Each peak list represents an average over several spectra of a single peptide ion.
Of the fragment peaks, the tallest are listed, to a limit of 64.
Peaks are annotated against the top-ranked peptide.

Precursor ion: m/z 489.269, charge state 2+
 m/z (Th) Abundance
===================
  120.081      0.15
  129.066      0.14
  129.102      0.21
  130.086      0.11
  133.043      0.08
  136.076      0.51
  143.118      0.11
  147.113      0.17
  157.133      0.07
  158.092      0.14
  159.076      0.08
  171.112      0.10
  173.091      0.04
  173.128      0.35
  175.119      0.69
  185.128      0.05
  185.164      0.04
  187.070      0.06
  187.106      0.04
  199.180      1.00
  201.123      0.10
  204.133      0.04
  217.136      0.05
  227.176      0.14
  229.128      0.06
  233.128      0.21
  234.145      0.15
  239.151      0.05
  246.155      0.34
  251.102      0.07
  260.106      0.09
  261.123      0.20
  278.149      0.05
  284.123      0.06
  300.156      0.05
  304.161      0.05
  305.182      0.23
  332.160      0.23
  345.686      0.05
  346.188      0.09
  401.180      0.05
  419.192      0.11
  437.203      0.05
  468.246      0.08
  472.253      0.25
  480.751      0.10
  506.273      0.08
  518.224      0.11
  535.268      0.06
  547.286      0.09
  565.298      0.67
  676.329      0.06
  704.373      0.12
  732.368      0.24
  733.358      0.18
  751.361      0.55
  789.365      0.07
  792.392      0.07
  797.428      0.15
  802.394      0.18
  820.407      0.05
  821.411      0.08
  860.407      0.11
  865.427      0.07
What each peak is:
ion	m/z
y1 +K	147.113
y2 +S	234.145
y3 +A	305.182
y4 +Y	468.246
y5 +P	565.298
y7 +GE	751.361
b2 +LI	227.176
y1-H2O	129.102
y1-NH3	130.086
y5-H2O	547.286
y6-H2O	676.329
y7-H2O	733.358
a2	199.180
prec-NH3^2	480.751
int. IG-CO	143.118
int. AS	159.076
int. IG	171.112
int. GE	187.070
int. PY-CO	233.128
int. PY	261.123
int. GEP	284.123
int. IGE	300.156
int. PYA	332.160
int. PYAS	419.192
Imm-Y	136.076
Potential peptides:
* LIGEPYASK (confidence 99%)
Calculated mass: 976.5229 Da; Explained intensity: 54%; Cleavages seen: 6 of 8

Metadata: The material is from Escherichia coli. Which fragmentation method? HCD.